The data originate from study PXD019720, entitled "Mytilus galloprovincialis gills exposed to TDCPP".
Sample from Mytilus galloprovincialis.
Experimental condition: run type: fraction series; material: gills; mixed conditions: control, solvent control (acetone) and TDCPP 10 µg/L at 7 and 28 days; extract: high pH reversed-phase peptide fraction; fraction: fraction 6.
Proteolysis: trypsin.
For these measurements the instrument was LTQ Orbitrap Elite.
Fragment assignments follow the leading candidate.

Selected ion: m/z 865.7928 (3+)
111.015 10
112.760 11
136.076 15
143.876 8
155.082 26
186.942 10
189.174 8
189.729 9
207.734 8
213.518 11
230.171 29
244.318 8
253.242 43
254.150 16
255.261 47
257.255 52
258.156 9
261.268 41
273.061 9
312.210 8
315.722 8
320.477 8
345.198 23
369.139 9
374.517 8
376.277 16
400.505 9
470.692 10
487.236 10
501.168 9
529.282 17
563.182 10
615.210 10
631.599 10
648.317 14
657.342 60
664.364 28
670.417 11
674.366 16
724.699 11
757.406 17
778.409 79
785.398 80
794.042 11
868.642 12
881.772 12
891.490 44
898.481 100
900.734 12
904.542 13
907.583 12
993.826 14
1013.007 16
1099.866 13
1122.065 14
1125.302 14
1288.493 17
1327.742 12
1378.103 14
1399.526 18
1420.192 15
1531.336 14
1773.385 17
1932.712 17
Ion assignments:
- 376.277: y1 +K[TMT6plex]
- 664.364: y3 +C[Carbamidomethyl]Q
- 778.409: y4 +N
- 891.490: y5 +I
- 345.198: b1 +[TMT6plex]-D
- 529.282: b3 +PS
- 657.342: b4 +Q
- 785.398: b5 +Q
- 898.481: b6 +L
- 757.406: a5
- 254.150: internal-PGV
- 136.076: Imm-Y
- 230.171: whole tag
Suggested sequence: [TMT6plex]-DPSQQLPGVYNYLINC[Carbamidomethyl]QK[TMT6plex]
Est. probability: 0.99
Modifications: a TMT 6/10/11-plex tag on the N-terminus, carbamidomethylation on C16 and a TMT 6/10/11-plex tag on K18; Formula: C110[13C]8H185N27[15N]2O34S; Monoisotopic mass: 2594.3569 Da; Precursor error: -0.1 ppm; Explained intensity: 41%; Bonds covered: 9 of 17; Protein's organism: Mytilus galloprovincialis; Observed mass: 2594.357 Da; Residues the ladder does not order: P2-S3, P7-L13, C16-Q17